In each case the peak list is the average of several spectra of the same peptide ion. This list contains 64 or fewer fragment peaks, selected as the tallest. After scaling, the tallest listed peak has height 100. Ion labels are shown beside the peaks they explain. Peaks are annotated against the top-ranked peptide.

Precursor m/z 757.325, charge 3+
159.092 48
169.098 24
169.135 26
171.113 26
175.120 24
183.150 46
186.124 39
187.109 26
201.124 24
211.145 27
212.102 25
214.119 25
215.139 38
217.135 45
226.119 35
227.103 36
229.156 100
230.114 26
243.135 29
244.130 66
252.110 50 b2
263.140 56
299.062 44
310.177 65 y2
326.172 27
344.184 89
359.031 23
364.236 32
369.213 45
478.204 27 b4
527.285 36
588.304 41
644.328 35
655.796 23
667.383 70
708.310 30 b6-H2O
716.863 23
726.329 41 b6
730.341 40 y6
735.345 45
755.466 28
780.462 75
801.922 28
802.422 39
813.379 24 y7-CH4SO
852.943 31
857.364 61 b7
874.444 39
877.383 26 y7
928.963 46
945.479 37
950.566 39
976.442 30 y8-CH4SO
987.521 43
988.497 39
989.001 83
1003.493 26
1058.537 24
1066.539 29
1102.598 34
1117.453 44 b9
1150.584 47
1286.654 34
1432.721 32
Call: HNPEFTMMELYM[Oxidation]AYADYK
Conf.: 0.90
Formula: C102H144N22O31S3; Share of listed intensity explained: 17%; Bonds covered: 8 of 17; Protein: Lysine--tRNA ligase (lysS, P0A8N3); Location: 271-288

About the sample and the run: Biological source: Escherichia coli. Which fragmentation method? HCD.